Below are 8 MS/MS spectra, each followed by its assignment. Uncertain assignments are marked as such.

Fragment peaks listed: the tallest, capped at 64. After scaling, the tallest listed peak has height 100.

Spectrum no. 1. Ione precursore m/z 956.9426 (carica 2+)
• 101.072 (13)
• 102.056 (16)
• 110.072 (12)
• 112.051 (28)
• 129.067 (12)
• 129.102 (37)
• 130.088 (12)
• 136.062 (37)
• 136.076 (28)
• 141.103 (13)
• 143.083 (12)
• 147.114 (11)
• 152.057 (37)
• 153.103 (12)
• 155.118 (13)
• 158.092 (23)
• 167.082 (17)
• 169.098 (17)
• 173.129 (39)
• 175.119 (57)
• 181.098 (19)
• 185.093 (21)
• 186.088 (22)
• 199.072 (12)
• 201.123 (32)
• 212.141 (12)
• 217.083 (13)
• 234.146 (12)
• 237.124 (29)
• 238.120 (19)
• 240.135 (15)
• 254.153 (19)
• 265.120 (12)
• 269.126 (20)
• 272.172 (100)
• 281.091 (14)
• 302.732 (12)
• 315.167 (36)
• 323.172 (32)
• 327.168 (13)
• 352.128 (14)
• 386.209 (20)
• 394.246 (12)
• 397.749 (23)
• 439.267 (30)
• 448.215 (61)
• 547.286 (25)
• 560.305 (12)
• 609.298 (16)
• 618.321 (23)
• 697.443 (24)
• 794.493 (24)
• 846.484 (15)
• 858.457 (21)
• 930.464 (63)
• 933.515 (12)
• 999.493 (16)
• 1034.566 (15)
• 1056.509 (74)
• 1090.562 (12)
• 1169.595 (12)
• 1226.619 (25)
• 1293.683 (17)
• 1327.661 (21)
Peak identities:
| m/z | ion |
|---|---|
| 102.056 | immonium E |
| 158.092 | y1-NH3 |
| 173.129 | a2 |
| 175.119 | y1 |
| 201.123 | b2 |
| 315.167 | b3 |
| 448.215 | y4 |
| 547.286 | y5 |
| 618.321 | y6 |
| 930.464 | y9 |
| 999.493 | y10-H3PO4 |
| 1056.509 | y11-H3PO4 |
| 1169.595 | y12-H3PO4 |
| 1226.619 | y13-H3PO4 |
| 1327.661 | y14-H3PO4 |
Best match: SLNATTGIGS[+79.9663]PNTAVGSER selected as M+1 [firm]
Mods: phosphorylation on S10; Molecular formula: C74H127N24O33P; Theoretical neutral mass: 1910.8735 Da; Intensity explained: 35%; Organism: Neurospora crassa; Observed mass: 1911.871 Da (M+1 peak)

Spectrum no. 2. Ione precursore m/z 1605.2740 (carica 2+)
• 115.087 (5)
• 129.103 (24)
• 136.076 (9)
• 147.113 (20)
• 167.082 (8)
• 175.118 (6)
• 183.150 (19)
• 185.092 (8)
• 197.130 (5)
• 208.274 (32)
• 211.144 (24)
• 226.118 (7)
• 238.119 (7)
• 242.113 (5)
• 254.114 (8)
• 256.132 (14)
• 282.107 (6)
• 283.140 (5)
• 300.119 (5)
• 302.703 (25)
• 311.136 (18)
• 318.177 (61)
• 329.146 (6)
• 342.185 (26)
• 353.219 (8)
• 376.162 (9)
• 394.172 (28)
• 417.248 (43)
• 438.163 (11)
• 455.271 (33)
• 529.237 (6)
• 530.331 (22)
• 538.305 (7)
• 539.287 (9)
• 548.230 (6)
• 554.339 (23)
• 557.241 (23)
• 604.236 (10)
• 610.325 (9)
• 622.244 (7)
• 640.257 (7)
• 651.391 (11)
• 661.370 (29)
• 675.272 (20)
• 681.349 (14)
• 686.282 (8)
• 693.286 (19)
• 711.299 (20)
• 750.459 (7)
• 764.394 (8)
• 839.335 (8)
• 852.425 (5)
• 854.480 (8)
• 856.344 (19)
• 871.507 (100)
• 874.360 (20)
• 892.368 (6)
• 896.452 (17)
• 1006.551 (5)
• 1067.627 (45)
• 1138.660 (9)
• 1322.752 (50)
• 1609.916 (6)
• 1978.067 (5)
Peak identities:
| m/z | ion |
|---|---|
| 129.103 | y1-H2O |
| 136.076 | immonium Y |
| 147.113 | y1 |
| 242.113 | int PGS |
| 300.119 | b3-H2O |
| 318.177 | y3 |
| 329.146 | int PGSS |
| 342.185 | int PIM |
| 353.219 | int PLAA |
| 417.248 | y4 |
| 455.271 | int PIML |
| 530.331 | y5 |
| 538.305 | int PVPIM |
| 554.339 | int PIMLV |
| 651.391 | int PVPIML |
| 661.370 | y6 |
| 854.480 | y8-NH3 |
| 871.507 | y8 |
| 892.368 | b9-H2O |
| 1067.627 | y10 |
| 1138.660 | y11 |
| 1322.752 | y13 |
Best match: ESTSSPSAYPGSSPLAAT[+79.9663]NPSAPVPIMLVGNK selected as M+2 [speculative]; else ESTSSPSAYPGSS[+79.9663]PLAATNPSAPVPIMLVGNK selected as M+2 [speculative]; else ESTSS[+79.9663]PSAYPGSSPLAATNPSAPVPIMLVGNK selected as M+2 [speculative]; else ESTSSPSAYPGS[+79.9663]SPLAATNPSAPVPIMLVGNK selected as M+2 [speculative]
The site of the modification is ambiguous.
Observed mass: 3208.533 Da (M+2 peak)

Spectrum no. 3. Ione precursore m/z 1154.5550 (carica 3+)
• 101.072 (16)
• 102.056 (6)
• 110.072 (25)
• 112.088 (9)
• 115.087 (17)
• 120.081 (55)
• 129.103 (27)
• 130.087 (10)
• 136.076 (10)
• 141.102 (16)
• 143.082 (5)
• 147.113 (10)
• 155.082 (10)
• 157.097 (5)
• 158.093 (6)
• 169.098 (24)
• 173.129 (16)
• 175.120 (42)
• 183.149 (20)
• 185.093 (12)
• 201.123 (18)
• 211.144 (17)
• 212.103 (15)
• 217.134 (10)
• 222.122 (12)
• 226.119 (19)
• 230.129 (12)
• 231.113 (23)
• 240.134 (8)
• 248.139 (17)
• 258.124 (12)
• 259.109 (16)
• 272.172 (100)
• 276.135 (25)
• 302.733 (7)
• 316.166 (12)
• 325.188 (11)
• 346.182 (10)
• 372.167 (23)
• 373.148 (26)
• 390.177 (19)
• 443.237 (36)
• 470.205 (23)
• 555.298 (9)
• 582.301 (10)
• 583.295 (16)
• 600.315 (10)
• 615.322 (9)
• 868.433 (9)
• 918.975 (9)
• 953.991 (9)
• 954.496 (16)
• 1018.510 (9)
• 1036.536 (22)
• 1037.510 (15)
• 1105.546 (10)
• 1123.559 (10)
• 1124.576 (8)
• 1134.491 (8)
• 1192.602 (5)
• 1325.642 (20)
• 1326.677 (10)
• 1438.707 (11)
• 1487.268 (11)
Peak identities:
| m/z | ion |
|---|---|
| 101.072 | a1 |
| 102.056 | immonium E |
| 110.072 | immonium H |
| 112.088 | immonium R-NH3 |
| 120.081 | immonium F |
| 141.102 | int AP-CO |
| 155.082 | int PG |
| 157.097 | int SP-CO |
| 158.093 | y1-NH3 |
| 169.098 | int AP |
| 175.120 | y1 |
| 183.149 | int PL-CO |
| 185.093 | int SP |
| 211.144 | int PL |
| 212.103 | int NP |
| 226.119 | int PGA |
| 240.134 | int APA |
| 248.139 | a2 |
| 258.124 | b2-H2O |
| 259.109 | b2-NH3 |
| 272.172 | y2 |
| 276.135 | b2 |
| 316.166 | int PFA |
| 325.188 | int NPL |
| 372.167 | b3-H2O |
| 373.148 | b3-NH3 |
| 390.177 | b3 |
| 470.205 | b4-NH3 |
| 582.301 | b5-H2O |
| 583.295 | b5-NH3 |
| 600.315 | b5 |
| 868.433 | y9-H3PO4 |
| 953.991 | b17-NH3++ |
| 954.496 | b17-NH3++ isotope |
| 1123.559 | y12-H3PO4 |
| 1134.491 | y11 |
| 1438.707 | y15-H3PO4 |
Best match: QFNPLIHEFRPGATPFAPAFSPAGPSQASS[+79.9663]PR selected as M+2 [fair]; else QFNPLIHEFRPGATPFAPAFSPAGPS[+79.9663]QASSPR selected as M+2 [speculative]; else QFNPLIHEFRPGATPFAPAFSPAGPSQAS[+79.9663]SPR selected as M+2 [speculative]
The site of the modification is ambiguous.
Organism: Neurospora crassa; Observed mass: 3460.643 Da (M+2 peak)

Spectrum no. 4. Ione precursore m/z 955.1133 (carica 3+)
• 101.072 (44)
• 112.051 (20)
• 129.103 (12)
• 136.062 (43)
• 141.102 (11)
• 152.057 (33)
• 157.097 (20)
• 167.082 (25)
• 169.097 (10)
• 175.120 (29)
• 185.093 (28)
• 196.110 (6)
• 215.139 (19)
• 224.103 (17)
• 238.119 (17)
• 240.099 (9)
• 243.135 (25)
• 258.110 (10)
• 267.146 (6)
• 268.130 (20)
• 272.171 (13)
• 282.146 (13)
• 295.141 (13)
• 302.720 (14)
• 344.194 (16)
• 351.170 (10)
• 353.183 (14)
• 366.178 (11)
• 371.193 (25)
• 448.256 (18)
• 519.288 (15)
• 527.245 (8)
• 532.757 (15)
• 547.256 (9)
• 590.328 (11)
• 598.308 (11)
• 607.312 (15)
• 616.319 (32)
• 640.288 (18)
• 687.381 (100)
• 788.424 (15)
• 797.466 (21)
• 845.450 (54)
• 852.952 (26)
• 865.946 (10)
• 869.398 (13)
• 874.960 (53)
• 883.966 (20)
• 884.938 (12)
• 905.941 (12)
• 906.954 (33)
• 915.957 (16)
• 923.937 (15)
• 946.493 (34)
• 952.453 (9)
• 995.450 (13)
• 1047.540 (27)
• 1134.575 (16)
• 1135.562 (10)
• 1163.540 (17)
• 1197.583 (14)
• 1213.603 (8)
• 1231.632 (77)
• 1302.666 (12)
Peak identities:
| m/z | ion |
|---|---|
| 101.072 | immonium Q |
| 141.102 | int PA-CO |
| 157.097 | int PS-CO |
| 167.082 | int PS-H2O |
| 169.097 | int PA |
| 175.120 | y1 |
| 185.093 | int PS |
| 215.139 | a2 |
| 240.099 | int EQ-H2O |
| 243.135 | b2 |
| 258.110 | int EQ |
| 282.146 | int PPS |
| 344.194 | y7++ |
| 353.183 | b3-H2O |
| 371.193 | b3 |
| 448.256 | y4 |
| 519.288 | y5 |
| 590.328 | y6 |
| 607.312 | y13-H2O++ |
| 616.319 | y13++ |
| 687.381 | y7 |
| 788.424 | y8 |
| 845.450 | y9 |
| 946.493 | y10 |
| 1047.540 | y11 |
| 1134.575 | y12 |
| 1197.583 | y27-H3PO4++ |
| 1231.632 | y13 |
| 1302.666 | y14 |
Best match: IEQPPSATGESAAGS[+79.9663]PAPSTTGTPAASSVR selected as M+1 [tentative]; else IEQPPSAT[+79.9663]GESAAGSPAPSTTGTPAASSVR selected as M+1 [speculative]; else IEQPPSATGES[+79.9663]AAGSPAPSTTGTPAASSVR selected as M+1 [speculative]
The site of the modification is ambiguous.
Organism: Neurospora crassa; Observed mass: 2862.318 Da (M+1 peak)

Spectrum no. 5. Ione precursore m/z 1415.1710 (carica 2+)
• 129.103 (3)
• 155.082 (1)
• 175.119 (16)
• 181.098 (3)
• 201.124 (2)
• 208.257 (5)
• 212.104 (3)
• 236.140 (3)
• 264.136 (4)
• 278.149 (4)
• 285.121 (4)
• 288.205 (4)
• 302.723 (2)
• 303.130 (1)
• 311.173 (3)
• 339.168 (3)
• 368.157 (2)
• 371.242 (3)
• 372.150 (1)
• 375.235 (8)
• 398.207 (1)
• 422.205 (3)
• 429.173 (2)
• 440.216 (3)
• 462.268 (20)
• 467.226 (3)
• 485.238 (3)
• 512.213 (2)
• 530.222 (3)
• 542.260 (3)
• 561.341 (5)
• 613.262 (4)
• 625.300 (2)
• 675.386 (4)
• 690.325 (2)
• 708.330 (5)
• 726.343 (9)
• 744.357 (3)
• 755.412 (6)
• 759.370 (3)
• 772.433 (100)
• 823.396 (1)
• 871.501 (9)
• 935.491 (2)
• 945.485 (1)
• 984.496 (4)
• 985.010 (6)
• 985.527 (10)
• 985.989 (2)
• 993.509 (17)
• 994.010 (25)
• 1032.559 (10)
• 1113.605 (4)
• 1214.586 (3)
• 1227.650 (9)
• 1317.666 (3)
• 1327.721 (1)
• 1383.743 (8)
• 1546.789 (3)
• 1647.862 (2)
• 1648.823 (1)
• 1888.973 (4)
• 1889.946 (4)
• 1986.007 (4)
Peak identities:
| m/z | ion |
|---|---|
| 155.082 | int PG |
| 175.119 | y1 |
| 201.124 | b2 |
| 212.104 | int PN |
| 288.205 | y2 |
| 303.130 | int SGTG |
| 311.173 | int NVP |
| 339.168 | int PPGS |
| 375.235 | y3 |
| 398.207 | b5-H2O |
| 440.216 | int PPGST |
| 462.268 | y4 |
| 485.238 | b6-H2O |
| 542.260 | b7-H2O |
| 561.341 | y5 |
| 675.386 | y6 |
| 744.357 | b9-H3PO4 |
| 755.412 | y7-NH3 |
| 772.433 | y7 |
| 871.501 | y8 |
| 984.496 | y19-H2O++ |
| 985.010 | y19-NH3++ |
| 985.527 | y9 |
| 993.509 | y19++ |
| 994.010 | y19++ isotope |
| 1113.605 | y10 |
| 1227.650 | y11 |
| 1383.743 | y13 |
| 1546.789 | y14 |
| 1647.862 | y15 |
| 1888.973 | y18 |
| 1986.007 | y19 |
Best match: ISGTGSGTT[+79.9663]PPGSTYGVNQNVPNVSSLR selected as M+2 [tentative]; else ISGTGS[+79.9663]GTTPPGSTYGVNQNVPNVSSLR selected as M+2 [speculative]; else ISGTGSGT[+79.9663]TPPGSTYGVNQNVPNVSSLR selected as M+2 [speculative]; else ISGT[+79.9663]GSGTTPPGSTYGVNQNVPNVSSLR selected as M+2 [speculative]
The site of the modification is ambiguous.
Organism: Neurospora crassa; Observed mass: 2828.327 Da (M+2 peak)

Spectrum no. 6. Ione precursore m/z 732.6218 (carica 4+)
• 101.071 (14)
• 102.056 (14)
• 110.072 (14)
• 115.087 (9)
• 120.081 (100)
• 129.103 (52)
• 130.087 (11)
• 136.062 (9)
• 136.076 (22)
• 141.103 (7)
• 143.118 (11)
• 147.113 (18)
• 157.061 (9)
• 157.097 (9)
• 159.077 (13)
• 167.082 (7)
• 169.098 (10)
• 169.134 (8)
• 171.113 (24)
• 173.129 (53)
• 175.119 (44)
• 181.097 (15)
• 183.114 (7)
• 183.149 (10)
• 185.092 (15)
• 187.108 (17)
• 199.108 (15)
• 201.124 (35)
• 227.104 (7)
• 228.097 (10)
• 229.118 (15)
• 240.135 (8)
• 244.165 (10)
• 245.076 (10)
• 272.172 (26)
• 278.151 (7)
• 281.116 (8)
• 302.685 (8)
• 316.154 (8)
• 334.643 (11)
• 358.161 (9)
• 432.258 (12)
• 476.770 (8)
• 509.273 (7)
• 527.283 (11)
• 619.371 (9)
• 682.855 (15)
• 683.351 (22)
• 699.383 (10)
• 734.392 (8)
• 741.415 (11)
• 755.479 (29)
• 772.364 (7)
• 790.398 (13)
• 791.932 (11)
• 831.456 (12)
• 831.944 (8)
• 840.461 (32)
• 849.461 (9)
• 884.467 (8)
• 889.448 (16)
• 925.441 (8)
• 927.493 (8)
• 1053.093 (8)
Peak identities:
| m/z | ion |
|---|---|
| 102.056 | immonium E |
| 143.118 | a2 |
| 171.113 | b2 |
| 175.119 | y1 |
| 244.165 | a3 |
| 432.258 | y4 |
| 527.283 | b6-H2O |
| 741.415 | y14-H3PO4++ |
| 755.479 | y7 |
| 790.398 | y14++ |
| 791.932 | y15-H3PO4++ |
| 840.461 | y16-H3PO4++ |
| 889.448 | y16++ |
| 927.493 | y18-H3PO4++ |
Best match: LGTTTAISSAASSPTSETRPSS[+79.9663]PLLSGLR selected as M+2 [tentative]; else LGTTTAISSAASSPTS[+79.9663]ETRPSSPLLSGLR selected as M+2 [speculative]; else LGTTTAISSAASSPTSETRPS[+79.9663]SPLLSGLR selected as M+2 [speculative]; else LGTTTAISSAASSPTSET[+79.9663]RPSSPLLSGLR selected as M+2 [speculative]
The site of the modification is ambiguous.
Organism: Neurospora crassa; Observed mass: 2926.458 Da (M+2 peak)

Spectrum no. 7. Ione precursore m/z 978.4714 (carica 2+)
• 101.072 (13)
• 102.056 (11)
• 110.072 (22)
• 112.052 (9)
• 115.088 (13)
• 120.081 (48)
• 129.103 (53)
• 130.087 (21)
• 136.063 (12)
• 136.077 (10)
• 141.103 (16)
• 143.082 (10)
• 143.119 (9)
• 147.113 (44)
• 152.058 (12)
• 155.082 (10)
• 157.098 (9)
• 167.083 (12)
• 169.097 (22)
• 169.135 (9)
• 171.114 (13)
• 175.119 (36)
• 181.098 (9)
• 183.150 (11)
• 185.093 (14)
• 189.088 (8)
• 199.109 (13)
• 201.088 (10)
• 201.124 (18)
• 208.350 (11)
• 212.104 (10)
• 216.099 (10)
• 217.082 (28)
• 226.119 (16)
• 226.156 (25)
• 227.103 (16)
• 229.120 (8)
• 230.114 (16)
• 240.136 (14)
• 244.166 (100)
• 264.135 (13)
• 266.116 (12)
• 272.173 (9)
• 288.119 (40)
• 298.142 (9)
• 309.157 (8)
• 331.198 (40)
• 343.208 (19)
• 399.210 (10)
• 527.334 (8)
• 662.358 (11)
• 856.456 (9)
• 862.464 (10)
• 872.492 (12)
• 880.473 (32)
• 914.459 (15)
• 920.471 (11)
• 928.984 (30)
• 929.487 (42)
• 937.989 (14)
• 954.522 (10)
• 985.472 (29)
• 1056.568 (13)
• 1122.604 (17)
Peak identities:
| m/z | ion |
|---|---|
| 102.056 | immonium E |
| 129.103 | y1-H2O |
| 130.087 | y1-NH3 |
| 147.113 | y1 |
| 189.088 | a2 |
| 217.082 | b2 |
| 226.156 | y2-H2O |
| 244.166 | y2 |
| 288.119 | b3 |
| 331.198 | y3 |
| 662.358 | y6 |
| 872.492 | y8 |
| 928.984 | p-H3PO4++ |
| 929.487 | p-H3PO4++ isotope |
| 985.472 | b10-H3PO4 |
Best match: SEAIASSRNS[+79.9663]PLSMLSPK selected as M+1 [tentative]; else SEAIAS[+79.9663]SRNSPLSMLSPK selected as M+1 [speculative]; else SEAIASS[+79.9663]RNSPLSMLSPK selected as M+1 [speculative]
The site of the modification is ambiguous.
Organism: Neurospora crassa; Observed mass: 1954.928 Da (M+1 peak)

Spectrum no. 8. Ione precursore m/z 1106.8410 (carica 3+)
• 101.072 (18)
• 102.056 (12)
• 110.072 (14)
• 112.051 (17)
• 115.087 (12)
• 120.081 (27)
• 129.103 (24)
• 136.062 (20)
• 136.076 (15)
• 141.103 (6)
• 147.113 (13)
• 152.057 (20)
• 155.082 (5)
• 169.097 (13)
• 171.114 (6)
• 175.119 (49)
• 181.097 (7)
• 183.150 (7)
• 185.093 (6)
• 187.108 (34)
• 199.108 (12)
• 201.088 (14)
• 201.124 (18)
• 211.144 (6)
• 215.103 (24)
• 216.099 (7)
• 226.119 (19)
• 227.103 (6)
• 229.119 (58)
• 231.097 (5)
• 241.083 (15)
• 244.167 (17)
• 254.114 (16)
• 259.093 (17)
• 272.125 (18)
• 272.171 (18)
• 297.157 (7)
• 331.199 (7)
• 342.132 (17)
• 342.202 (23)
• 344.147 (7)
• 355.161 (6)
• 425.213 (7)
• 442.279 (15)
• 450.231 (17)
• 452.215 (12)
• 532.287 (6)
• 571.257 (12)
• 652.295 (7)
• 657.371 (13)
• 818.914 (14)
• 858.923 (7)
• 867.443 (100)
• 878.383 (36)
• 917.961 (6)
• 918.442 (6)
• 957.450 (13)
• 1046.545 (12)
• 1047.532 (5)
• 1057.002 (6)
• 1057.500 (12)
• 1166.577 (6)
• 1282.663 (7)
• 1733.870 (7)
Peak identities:
| m/z | ion |
|---|---|
| 101.072 | immonium Q |
| 102.056 | immonium E |
| 110.072 | immonium H |
| 120.081 | immonium F |
| 175.119 | y1 |
| 187.108 | a2 |
| 215.103 | b2 |
| 344.147 | b3 |
| 355.161 | int PQE |
| 442.279 | y4 |
| 452.215 | int PPQE |
| 657.371 | y6 |
| 818.914 | y14++ |
| 858.923 | y15-NH3++ |
| 867.443 | y15++ |
| 917.961 | y16++ |
| 1046.545 | y9 |
| 1166.577 | y21-NH3++ |
| 1282.663 | y11 |
| 1733.870 | y15 |
Best match: DVEETS[+79.9663]QVNSLEATPPQEHVNQFSQGPLR selected as M+2 [speculative]; else DVEET[+79.9663]SQVNSLEATPPQEHVNQFSQGPLR selected as M+2 [speculative]; else DVEETSQVNS[+79.9663]LEATPPQEHVNQFSQGPLR selected as M+2 [speculative]; else DVEET[+79.9663]SQVN[+0.9840]SLEATPPQEHVNQFSQGPLR selected as M+1 [speculative]
Organism: Neurospora crassa; Observed mass: 3317.501 Da (M+2 peak)

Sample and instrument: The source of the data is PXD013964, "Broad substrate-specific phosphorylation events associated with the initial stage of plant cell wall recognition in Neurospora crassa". The sample analysed here came from Neurospora crassa. The enzyme used for digestion was trypsin. Instrument for these spectra: Q Exactive.